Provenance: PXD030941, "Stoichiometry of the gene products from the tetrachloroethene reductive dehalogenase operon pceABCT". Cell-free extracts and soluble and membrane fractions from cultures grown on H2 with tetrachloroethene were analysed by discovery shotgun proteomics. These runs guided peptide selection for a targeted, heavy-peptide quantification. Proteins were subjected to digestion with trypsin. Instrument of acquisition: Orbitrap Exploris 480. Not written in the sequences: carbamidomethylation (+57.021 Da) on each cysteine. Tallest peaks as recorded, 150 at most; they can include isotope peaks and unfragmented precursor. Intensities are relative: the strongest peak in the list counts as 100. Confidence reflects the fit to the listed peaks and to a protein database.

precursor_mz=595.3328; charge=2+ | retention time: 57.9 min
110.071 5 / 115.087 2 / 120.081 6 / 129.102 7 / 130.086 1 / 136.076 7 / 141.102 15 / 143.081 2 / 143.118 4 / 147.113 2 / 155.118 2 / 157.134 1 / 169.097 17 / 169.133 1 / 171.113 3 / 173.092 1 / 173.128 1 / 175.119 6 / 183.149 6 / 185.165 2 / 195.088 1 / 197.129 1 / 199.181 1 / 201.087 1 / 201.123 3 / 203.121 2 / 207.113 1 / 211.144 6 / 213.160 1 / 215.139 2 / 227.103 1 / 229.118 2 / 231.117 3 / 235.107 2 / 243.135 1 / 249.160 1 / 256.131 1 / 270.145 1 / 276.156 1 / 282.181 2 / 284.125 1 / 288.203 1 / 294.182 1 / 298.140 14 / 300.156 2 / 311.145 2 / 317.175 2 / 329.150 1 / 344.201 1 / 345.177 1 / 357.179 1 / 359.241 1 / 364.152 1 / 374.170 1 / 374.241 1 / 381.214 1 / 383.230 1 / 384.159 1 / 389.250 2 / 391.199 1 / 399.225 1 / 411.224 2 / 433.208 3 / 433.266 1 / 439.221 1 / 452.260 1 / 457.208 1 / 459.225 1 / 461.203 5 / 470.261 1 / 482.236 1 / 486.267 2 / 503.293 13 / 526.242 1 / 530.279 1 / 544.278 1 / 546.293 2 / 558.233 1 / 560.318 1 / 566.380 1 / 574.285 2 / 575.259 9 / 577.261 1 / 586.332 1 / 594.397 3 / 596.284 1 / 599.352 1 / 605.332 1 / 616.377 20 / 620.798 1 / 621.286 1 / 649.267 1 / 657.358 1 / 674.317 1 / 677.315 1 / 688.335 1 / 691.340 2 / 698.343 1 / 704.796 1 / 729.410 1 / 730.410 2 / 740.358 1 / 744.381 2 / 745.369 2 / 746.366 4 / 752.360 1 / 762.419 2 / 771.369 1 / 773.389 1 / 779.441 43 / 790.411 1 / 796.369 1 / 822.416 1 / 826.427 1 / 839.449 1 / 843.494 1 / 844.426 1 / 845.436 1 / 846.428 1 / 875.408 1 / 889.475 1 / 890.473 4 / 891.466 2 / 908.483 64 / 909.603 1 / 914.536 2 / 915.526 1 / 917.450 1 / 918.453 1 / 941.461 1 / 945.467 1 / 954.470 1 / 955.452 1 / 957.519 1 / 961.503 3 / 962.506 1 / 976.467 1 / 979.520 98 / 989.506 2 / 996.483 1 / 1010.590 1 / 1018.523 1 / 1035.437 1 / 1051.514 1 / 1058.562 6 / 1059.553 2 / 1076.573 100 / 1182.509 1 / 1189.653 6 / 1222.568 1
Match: IPAEYLNTLR (prob. 99%)
Molecular formula: C54H88N14O16 | Theoretical neutral mass: 1188.6503 Da | Precursor error: +0.7 ppm | Share of listed intensity explained: 75% | Bond coverage: 9 of 9 | Neutral mass: 1188.651 Da
Peaks accounted for: 1076.573 = y9, 979.520 = y8, 908.483 = y7, 779.441 = y6, 616.377 = y5, 169.097 = internal PA, 141.102 = internal PA-CO, 298.140 = internal PAE, 503.293 = y4, 136.076 = immonium Y, 175.119 = y1, 1058.562 = y9-H2O, 183.149 = a2, 211.144 = b2, 1189.653 = prec, 461.203 = internal PAEY, 890.473 = y7-H2O, 961.503 = y8-H2O, 411.224 = b4, 574.285 = b5, 389.250 = y3, 215.139 = internal TL, 546.293 = a5, 486.267 = y4-NH3, 282.181 = b3, 762.419 = y6-NH3, 201.087 = internal AE, 962.506 = y8-H2O M+1, 288.203 = y2, 173.092 = internal AE-CO, 197.129 = internal TL-H2O, 364.152 = internal AEY, 599.352 = y5-NH3, 383.230 = a4, 381.214 = y6-H2O²⁺, 391.199 = internal YLN, 530.279 = y9-NH3²⁺, 688.335 = internal PAEYLN, 586.332 = prec-H2O²⁺
Likely co-fragmented peptide: VMIVGIPNCGK (2+, m/z 594.32): 147.113 = y1, 231.117 = b2, 344.201 = b3, 575.259 = y5, 745.369 = y7, 957.519 = y9